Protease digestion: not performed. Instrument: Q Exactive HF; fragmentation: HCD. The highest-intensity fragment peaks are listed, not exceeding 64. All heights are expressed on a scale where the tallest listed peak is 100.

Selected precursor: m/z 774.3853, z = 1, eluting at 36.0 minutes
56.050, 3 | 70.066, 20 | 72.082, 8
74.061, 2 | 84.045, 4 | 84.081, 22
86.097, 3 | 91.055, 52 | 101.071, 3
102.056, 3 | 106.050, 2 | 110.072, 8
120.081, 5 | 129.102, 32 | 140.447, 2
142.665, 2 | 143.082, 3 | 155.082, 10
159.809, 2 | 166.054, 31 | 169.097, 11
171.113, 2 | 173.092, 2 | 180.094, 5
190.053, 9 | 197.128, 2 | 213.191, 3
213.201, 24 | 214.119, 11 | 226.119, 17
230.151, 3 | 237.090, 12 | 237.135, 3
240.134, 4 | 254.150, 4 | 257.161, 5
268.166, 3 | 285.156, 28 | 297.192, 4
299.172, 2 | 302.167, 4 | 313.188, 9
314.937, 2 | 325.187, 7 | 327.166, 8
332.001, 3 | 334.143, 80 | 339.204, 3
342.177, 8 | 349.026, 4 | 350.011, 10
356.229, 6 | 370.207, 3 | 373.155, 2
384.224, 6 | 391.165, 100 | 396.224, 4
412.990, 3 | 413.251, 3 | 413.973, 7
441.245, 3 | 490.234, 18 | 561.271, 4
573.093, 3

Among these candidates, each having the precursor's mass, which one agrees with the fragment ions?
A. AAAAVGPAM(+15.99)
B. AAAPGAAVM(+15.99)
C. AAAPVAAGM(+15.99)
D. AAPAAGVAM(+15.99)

A; AAAAVGPAM(+15.99).

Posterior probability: 99%
Matched peaks: [(391.165, "y4"), (334.143, "y3"), (166.054, "y1"), (285.156, "b4"), (70.066, "immonium P"), (490.234, "y5"), (226.119, "internal-GPA"), (237.090, "y2"), (214.119, "b3"), (169.097, "internal-PA"), (155.082, "internal-GP"), (313.188, "internal-AAAV"), (327.166, "y4-64"), (72.082, "immonium V"), (325.187, "internal-AVGP"), (356.229, "a5"), (384.224, "b5"), (257.161, "a4"), (254.150, "internal-VGP"), (561.271, "y6"), (441.245, "b6"), (143.082, "b2"), (413.251, "a6"), (102.056, "y1-64"), (373.155, "y4-18"), (173.092, "y2-64"), (299.172, "internal-AAVG"), (171.113, "internal-AV")]